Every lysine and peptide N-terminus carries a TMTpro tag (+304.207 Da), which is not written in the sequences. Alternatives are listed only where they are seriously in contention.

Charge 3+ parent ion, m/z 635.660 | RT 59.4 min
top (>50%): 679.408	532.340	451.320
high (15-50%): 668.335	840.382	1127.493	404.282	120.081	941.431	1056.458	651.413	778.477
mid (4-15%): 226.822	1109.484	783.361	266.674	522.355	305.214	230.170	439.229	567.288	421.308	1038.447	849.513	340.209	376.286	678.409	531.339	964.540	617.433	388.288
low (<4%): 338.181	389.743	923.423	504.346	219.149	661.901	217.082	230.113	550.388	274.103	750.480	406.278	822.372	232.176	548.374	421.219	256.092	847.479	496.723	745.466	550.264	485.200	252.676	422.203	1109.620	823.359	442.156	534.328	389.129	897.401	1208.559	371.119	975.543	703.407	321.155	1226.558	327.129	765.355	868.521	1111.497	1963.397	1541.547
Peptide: VQFVADTGDTQTYR (firm, 99%)
Formula: C77[13C]7H130N20[15N]2O28; Theoretical neutral mass: 1903.9600 Da; Matched intensity: 76%; From protein: Membrane-bound lytic murein transglycosylase D (mltD, Q6MNV5); Protein's organism: Bdellovibrio bacteriovorus
Assignments: y2 at 338.181, y3 at 439.229, y4 at 567.288, y5 at 668.335, y6 at 783.361, y7 at 840.382, y8 at 941.431, y9 at 1056.458, y10 at 1127.493, y11 at 1226.558, b1 at 404.282, b2 at 532.340, b3 at 679.408, b4 at 778.477, b5 at 849.513, b6 at 964.540, y2-NH3 at 321.155, y3-H2O at 421.219, y3-NH3 at 422.203, y4-NH3 at 550.264, y6-H2O at 765.355, y7-H2O at 822.372, y7-NH3 at 823.359, y8-H2O at 923.423, y9-H2O at 1038.447, y10-H2O at 1109.484, y11-H2O at 1208.559, a1 at 376.286, a2 at 504.346, a3 at 651.413, a4 at 750.480, int. DT at 217.082, int. TQ at 230.113, int. DTG-H2O at 256.092, int. DTG at 274.103, int. DTGD at 389.129, imm F at 120.081, intact tag at 305.214

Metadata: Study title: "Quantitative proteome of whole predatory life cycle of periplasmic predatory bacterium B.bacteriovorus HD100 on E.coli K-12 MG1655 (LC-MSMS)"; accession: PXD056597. Sample from Bdellovibrio bacteriovorus HD100. Sample details: strain: HD100 and K-12 MG1655; material: cell pellet; genotype: wild type; medium: Ca/HEPES buffer. The proteins were cleaved with trypsin. MS instrument: Orbitrap Fusion Lumos.